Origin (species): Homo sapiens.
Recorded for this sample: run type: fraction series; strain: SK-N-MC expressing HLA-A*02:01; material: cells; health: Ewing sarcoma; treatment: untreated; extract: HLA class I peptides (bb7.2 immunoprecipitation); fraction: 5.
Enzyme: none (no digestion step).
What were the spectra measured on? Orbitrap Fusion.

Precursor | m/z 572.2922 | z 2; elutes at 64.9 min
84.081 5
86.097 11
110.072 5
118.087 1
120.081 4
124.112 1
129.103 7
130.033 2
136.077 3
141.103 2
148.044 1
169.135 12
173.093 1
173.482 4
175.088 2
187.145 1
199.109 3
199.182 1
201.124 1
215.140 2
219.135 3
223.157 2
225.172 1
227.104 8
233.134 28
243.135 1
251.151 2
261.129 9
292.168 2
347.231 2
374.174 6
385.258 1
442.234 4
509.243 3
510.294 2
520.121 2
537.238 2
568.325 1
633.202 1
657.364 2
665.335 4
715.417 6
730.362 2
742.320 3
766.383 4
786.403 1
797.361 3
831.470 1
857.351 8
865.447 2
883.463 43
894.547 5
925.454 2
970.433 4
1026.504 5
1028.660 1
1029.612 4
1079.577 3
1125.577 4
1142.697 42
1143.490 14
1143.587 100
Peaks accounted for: 84.081 (imm. K-NH3), 86.097 (imm. L/I), 118.087 (y1), 120.081 (imm. F), 136.077 (imm. Y), 201.124 (y2-H2O), 219.135 (y2), 233.134 (a2), 261.129 (b2), 347.231 (y3), 374.174 (internal PEF), 442.234 (y7++), 510.294 (y4), 537.238 (internal PEFY), 657.364 (y5), 665.335 (internal PEFYK), 766.383 (internal PEFYKT), 786.403 (y6), 797.361 (b6), 865.447 (y7-H2O), 883.463 (y7), 925.454 (b7), 1026.504 (b8), 1143.587 (precursor)
First choice: M[Oxidation]LPEFYKTV
Reliability: 99%
Elemental formula: C54H82N10O15S
Cleavages seen: 7 of 8
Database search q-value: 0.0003
Source protein: Cullin-associated NEDD8-dissociated protein 1 (CAND1, Q86VP6)
Protein positions: 367-375
Protein's organism: Homo sapiens
Measured neutral mass: 1142.570 Da